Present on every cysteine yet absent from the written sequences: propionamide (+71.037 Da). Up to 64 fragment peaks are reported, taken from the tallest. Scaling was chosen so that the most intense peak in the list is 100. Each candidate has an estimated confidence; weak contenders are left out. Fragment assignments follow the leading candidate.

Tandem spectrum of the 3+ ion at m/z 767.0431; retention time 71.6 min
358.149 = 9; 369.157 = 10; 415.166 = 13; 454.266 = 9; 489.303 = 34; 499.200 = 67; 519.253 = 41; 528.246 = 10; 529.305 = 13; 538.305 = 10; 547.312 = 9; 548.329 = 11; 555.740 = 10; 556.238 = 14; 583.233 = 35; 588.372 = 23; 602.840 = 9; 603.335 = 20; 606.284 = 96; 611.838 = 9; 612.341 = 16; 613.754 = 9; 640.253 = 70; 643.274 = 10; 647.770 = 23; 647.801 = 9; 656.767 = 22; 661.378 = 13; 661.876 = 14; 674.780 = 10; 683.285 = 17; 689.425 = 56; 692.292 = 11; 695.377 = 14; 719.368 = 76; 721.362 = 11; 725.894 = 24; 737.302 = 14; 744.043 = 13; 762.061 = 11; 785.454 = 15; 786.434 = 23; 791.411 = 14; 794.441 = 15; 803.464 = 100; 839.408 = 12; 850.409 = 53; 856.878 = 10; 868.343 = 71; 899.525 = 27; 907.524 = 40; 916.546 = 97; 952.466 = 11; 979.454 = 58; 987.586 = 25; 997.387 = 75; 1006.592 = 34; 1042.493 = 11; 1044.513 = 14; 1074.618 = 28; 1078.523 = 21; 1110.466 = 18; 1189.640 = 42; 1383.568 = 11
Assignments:
ion	m/z
b7(2+)	369.157
int. GPME	415.166
y4	489.303
b9(2+)	499.200
y10-17(2+)	529.305
b10(2+)	555.740
b10(2+) 13C	556.238
b5	583.233
y5	588.372
b6	640.253
b12-18(2+)	647.770
b12(2+)	656.767
b13-18(2+)	683.285
y6	689.425
b13(2+)	692.292
b7	737.302
y7-18	785.454
y7-17	786.434
y7	803.464
b8	868.343
y8-17	899.525
y8	916.546
y9	987.586
b9	997.387
y10	1074.618
b10	1110.466
y11	1189.640
b13	1383.568
Proposed sequence: AHEACGPMEIDSALNTVQTLK (very strong, 99%)
Formula: C96H159N27O34S2
Mass error: +3.9 ppm
Matched intensity: 56%
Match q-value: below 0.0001
Protein match: Talin-2 (TLN2, Q9Y4G6)
Residues the ladder does not order: A1-C5, Q18-K21
Probably co-isolated: VLSKPPEGVVSEVEMLSSQER, 3+, precursor 767.40. Ions: y4 519.253, y5 606.284, y6 719.368, y7 850.409, b9 907.524, y8 979.454, b10 1006.592, y9 1078.523

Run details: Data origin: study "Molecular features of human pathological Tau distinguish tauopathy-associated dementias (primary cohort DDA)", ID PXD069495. The sample originates from Homo sapiens. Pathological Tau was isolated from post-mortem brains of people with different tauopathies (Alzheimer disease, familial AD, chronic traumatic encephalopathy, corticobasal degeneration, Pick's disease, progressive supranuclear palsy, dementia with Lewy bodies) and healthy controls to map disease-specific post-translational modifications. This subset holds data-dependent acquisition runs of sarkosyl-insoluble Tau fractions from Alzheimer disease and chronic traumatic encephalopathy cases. Sample conditions: material: cerebral cortex; clinical group: Alzheimer disease; extract: sarkosyl-insoluble fraction. Proteins were cut into peptides with trypsin. Tandem mass spectra were obtained on timsTOF Pro.